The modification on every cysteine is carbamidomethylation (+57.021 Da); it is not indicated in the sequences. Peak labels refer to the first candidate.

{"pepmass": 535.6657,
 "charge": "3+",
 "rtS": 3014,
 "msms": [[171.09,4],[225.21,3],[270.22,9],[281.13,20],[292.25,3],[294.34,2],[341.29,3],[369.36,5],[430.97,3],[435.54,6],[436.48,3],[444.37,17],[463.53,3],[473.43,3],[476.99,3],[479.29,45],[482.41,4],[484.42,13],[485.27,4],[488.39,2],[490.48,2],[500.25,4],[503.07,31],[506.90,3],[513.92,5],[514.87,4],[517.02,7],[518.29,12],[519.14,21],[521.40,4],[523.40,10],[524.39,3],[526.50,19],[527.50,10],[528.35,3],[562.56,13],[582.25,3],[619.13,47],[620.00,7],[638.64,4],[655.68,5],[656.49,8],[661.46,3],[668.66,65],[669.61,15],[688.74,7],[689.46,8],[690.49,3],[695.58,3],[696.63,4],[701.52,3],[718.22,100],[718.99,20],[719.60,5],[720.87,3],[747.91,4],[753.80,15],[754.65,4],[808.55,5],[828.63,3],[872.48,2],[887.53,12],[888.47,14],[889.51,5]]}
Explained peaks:
| m/z | ion |
|---|---|
| 484.42 | y(9)++ |
| 562.56 | y(10)++ +R |
| 619.13 | y(11)++ +I |
| 668.66 | y(12)++ +V |
| 718.22 | y(13)++ +V |
| 479.29 | y(13)+++ |
| 753.80 | y(14)++ +A |
| 503.07 | y(14)+++ |
| 171.09 | b(2) +VA |
| 270.22 | b(3) +V |
| 482.41 | b(5) +VI |
Possible sequences:
#1 VAVVIRPPLTQGNLK - 99%
Elemental formula: C73H129N21O19; Explained intensity: 51%; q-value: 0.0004; Taxon: Mus musculus

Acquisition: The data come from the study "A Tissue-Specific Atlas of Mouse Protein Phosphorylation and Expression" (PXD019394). Source species: Mus musculus. Part of a tissue atlas of mouse protein expression and phosphorylation across nine tissues. These runs hold brain protein expression profiled by GeLC-MS, with 12 gel slices, and testis phosphoproteome profiled by SCX fractionation and IMAC enrichment, with 12 fractions each injected twice. Digestion enzyme: trypsin. MS instrument: LTQ Orbitrap | fragmentation: CID. The fragment scans are low resolution (about ±0.5 m/z).